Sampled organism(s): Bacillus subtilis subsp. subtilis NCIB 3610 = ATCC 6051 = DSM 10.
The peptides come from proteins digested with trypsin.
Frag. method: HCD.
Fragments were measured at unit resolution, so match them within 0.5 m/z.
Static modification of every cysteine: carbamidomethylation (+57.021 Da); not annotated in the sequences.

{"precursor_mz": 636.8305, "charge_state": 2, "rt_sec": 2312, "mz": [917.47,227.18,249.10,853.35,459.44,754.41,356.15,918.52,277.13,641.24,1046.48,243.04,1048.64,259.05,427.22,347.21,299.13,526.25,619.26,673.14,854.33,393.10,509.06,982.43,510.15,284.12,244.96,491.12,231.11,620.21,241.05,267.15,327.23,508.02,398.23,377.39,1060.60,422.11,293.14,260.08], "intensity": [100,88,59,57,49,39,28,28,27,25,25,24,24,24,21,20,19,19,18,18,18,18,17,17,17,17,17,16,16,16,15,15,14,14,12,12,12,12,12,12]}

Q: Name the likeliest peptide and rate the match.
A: ILEPM[+15.9949]YYSLK
P(correct): 99%
Also possible: n/a

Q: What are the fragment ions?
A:
917.47 y(7)
227.18 b(2)
459.44 y(7)++
356.15 b(3)
918.52 y(7) iso1
1046.48 y(8)
347.21 y(3)

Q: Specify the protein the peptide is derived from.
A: Uncharacterized protein YobJ (yobJ, O34774), residues 49 to 58.

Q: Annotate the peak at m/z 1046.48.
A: m/z 1046.48 = y(8); the last 8 residues (EPMYYSLK), charge 1+.